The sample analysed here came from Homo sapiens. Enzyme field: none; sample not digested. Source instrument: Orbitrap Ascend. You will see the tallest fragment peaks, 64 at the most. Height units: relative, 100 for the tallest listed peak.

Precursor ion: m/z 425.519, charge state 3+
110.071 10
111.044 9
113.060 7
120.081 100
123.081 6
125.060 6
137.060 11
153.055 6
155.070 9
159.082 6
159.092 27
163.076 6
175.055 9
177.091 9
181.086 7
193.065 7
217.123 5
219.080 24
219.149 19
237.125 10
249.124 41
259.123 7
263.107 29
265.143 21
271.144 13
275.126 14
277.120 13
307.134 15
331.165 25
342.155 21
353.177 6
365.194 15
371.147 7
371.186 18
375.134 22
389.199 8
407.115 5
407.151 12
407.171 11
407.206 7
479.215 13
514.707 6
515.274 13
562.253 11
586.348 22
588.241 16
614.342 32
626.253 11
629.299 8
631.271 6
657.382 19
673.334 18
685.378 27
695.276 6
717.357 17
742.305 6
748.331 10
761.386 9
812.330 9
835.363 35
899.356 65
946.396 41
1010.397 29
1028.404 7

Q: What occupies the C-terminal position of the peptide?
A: W, tryptophan.

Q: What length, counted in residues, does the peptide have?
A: It has 9 residues.

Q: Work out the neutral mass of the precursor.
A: Applying (m/z − 1.00728) × 3 yields 1273.535 Da.

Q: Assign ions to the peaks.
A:
120.081 → Imm-F
899.356 → y6
835.363 → y6-CH4SO
1010.397 → y7-H2O
159.092 → Imm-W
342.155 → y2
219.149 → a2
588.241 → y8++
479.215 → y3
626.253 → y4
562.253 → y4-CH4SO
110.071 → Imm-H
748.331 → y5-CH4SO
812.330 → y5
1028.404 → y7
514.707 → y7++

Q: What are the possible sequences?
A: VFESWM(ox)HHW (prob. 99%)

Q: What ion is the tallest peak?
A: The ion Imm-F gives the peak at m/z 120.081; it corresponds to the immonium ion of phenylalanine.

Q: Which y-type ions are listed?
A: y2, y3, y4, y5, y6, y7 and y8.